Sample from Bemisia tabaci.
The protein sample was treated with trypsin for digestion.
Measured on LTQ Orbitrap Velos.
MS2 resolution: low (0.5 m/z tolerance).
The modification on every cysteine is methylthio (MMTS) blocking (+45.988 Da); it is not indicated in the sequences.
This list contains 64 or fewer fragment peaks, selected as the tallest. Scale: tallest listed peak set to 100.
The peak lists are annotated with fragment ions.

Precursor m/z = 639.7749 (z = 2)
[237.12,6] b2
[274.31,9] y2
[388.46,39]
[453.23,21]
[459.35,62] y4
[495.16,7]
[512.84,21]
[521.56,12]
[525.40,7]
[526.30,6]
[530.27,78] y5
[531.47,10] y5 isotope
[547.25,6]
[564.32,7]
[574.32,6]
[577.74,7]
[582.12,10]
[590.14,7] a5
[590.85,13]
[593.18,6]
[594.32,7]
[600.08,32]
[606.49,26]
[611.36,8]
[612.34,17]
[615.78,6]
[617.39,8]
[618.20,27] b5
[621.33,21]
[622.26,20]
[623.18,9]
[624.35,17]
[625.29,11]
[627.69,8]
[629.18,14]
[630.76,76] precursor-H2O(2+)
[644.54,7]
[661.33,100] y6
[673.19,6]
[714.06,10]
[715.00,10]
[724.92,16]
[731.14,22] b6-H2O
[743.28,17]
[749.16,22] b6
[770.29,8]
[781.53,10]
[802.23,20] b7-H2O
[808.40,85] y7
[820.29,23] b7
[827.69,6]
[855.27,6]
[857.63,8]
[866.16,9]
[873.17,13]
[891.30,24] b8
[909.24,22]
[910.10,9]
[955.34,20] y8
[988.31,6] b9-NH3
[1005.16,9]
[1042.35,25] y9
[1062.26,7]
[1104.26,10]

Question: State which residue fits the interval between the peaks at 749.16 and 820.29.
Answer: The gap amounts to 71.13; the matching residue is alanine (A) at residue mass 71.04.

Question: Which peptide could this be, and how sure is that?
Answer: SCSFFMAANVR [99%]

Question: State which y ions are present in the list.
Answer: y2, y4, y5, y6, y7, y8 and y9.

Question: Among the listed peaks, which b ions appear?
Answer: b2, b5, b6, b7 and b8.

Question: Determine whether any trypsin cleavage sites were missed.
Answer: Count: 0.

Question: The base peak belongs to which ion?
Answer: The signal at m/z 661.33 corresponds to y6, namely the last 6 residues (MAANVR), charge 1+.